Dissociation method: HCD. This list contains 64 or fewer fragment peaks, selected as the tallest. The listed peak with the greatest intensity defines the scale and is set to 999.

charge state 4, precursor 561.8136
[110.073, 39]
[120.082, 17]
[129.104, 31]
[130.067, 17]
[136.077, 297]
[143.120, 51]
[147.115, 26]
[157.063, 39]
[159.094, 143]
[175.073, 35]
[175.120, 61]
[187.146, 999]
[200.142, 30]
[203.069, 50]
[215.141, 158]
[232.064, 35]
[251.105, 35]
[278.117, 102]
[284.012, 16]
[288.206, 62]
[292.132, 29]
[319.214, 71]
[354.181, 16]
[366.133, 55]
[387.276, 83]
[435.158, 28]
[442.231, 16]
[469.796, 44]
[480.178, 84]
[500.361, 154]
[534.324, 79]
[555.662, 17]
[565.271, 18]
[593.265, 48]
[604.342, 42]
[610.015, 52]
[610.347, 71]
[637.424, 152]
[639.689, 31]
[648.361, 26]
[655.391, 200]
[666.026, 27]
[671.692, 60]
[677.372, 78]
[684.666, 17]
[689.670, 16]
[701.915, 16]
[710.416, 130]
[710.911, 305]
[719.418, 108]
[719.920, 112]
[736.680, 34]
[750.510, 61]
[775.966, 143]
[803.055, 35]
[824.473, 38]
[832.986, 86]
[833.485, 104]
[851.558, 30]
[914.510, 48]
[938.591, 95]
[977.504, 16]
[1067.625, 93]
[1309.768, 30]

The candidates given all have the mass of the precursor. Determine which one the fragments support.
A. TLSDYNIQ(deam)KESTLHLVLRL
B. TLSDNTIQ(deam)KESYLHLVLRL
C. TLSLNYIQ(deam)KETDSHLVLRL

A - TLSDYNIQ(deam)KESTLHLVLRL. b and y ion matches: 12 for A, 8 for B and 6 for C.

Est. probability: 0.95
Assigned peaks: imm H 110.073, imm Y 136.077, int SD-CO 175.073, a2 187.146, int SD 203.069, b2 215.141, int YN 278.117, y2 288.206, int SDY 366.133, int SDYN 480.178, y4 500.361, y14+++ 555.662, y15+++ 610.015, y15+++ isotope 610.347, y16+++ 648.361, y17+++ 677.372, y12-H2O++ 710.416, y12-NH3++ 710.911, y12++ 719.418, y12++ isotope 719.920, y6 750.510, y13++ 775.966, y14-NH3++ 824.473, y14++ 832.986, y14++ isotope 833.485, y15++ 914.510